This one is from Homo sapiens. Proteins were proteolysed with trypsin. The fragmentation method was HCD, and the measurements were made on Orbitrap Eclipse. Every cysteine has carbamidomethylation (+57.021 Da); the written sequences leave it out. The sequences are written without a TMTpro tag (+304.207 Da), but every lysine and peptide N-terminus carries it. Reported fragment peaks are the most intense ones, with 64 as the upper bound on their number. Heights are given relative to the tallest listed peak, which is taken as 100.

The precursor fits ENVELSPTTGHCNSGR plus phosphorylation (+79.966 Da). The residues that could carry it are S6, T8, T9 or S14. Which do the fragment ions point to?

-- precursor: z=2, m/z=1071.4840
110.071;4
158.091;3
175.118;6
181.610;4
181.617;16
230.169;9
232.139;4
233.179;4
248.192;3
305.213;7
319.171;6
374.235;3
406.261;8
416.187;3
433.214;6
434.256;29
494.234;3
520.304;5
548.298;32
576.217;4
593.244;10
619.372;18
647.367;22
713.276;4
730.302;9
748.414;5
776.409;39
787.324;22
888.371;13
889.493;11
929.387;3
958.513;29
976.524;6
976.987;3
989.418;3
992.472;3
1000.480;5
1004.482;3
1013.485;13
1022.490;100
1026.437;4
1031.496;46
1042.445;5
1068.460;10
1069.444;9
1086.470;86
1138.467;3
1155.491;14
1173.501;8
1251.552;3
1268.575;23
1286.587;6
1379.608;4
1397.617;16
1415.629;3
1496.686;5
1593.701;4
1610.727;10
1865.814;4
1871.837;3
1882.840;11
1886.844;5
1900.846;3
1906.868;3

y9 at 989.418 and y10 at 1086.470 can be matched with the modification on S6, but not with it on T8. S6 accounts for y8 at 888.371, y9 at 989.418 and y10 at 1086.470, which T9 cannot do. The ions y7 at 787.324, y8 at 888.371 and y10 at 1086.470 fit S6 and not S14. ENVELS[Phospho]PTTGHCNSGR, with S6 as the site.

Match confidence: 99%
Marked peaks:
ion	m/z
y1	175.118
y2	232.139
y3	319.171
y4	433.214
y5	593.244
y6	730.302
y7	787.324
y8	888.371
y9	989.418
y10	1086.470
b1	434.256
b2	548.298
b3	647.367
b4	776.409
b5	889.493
y1-NH3	158.091
y4-NH3	416.187
y5-NH3	576.217
y6-NH3	713.276
y10-H2O	1068.460
y10-NH3	1069.444
y11-H3PO4	1155.491
y12-H3PO4	1268.575
y13-H3PO4	1397.617
y14-H3PO4	1496.686
y15-H3PO4	1610.727
b6-H3PO4	958.513
a1	406.261
a2	520.304
a3	619.372
a4	748.414
p-H3PO4++	1022.490
int. PTTGH	494.234
imm(H)	110.071
intact tag	305.213